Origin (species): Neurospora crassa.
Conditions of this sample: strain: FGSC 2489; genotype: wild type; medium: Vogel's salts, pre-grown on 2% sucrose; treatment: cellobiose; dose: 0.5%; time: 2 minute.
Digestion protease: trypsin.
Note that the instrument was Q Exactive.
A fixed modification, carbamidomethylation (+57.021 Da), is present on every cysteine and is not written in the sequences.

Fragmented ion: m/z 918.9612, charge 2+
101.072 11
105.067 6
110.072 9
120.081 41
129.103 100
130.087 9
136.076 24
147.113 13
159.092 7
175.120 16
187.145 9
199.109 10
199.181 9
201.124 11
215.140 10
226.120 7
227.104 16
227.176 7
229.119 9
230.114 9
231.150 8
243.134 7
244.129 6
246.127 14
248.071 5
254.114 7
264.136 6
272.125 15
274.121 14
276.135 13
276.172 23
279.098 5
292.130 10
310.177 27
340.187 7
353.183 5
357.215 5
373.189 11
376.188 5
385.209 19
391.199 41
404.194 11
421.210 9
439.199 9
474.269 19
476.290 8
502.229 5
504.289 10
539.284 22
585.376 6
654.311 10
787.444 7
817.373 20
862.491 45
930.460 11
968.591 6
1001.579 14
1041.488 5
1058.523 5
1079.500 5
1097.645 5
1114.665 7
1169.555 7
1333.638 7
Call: FKDIFQQIYDTQYK, secure
Mods: none
Formula: C87H125N19O25
Precursor mass error: -0.8 ppm
Explained intensity: 52%
From protein: Isocitrate dehydrogenase [NADP] (tca-5, V5ILI1)
Neutral mass: 1835.908 Da
Order not shown by the fragments: F1-K2, F5-Q6, T11-Q12
Peak identities: y1 147.113 | y2 310.177 | y4 539.284 | y5 654.311 | y6 817.373 | y7 930.460 | y8 1058.523 | y10 1333.638 | b2 276.172 | b3 391.199 | b4 504.289 | y1-H2O 129.103 | y1-NH3 130.087 | y3-NH3 421.210 | y8-NH3 1041.488 | y9-NH3 1169.555 | b3-H2O 373.189 | a4 476.290 | internal KDI 357.215 | internal DIF 376.188 | internal FQQ 404.194 | immonium Q 101.072 | immonium F 120.081 | immonium Y 136.076